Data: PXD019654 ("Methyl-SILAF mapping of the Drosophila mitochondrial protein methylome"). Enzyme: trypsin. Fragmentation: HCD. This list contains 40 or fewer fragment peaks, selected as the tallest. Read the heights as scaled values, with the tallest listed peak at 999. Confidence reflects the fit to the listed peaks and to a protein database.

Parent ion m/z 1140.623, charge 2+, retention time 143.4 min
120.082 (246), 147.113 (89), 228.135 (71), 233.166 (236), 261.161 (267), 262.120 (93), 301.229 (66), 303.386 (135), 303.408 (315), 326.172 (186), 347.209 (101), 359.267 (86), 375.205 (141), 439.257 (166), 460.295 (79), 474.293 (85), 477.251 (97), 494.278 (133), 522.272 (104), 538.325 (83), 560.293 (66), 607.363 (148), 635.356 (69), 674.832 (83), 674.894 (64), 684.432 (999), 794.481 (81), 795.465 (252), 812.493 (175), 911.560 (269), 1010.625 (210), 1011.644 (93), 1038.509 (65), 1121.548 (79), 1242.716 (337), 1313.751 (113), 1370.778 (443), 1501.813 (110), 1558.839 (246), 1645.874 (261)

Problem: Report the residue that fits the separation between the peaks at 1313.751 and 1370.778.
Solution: The two peaks differ by 57.027; this matches glycine (G), residue mass 57.021.

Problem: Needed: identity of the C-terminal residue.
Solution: Residue: lysine (K).

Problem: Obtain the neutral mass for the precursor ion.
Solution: Taking the proton mass 1.00728 off the m/z and then multiplying by 2 gives 2279.231 Da.

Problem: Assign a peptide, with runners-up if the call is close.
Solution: FLFGGLSGMGATMVVQPLDLVK (probable, 90%)

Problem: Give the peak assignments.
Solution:
684.43	y6
1370.78	y13
1242.72	y11
911.56	y8
261.16	b2
1645.87	y16
795.47	y7-NH3
1558.84	y15
120.08	immonium F
233.17	a2
1010.63	y9
326.17	internal-PLD
812.49	y7
439.26	internal-PLDL
607.36	a6
375.21	internal-LFGG
494.28	a5
1313.75	y12
1501.81	y14
522.27	b5
262.12	internal-FGG
147.11	y1
359.27	y3
474.29	y4
538.33	internal-PLDLV
794.48	y7-H2O
1121.55	b12-H2O
228.14	internal-VQ
635.36	b6
1038.51	b11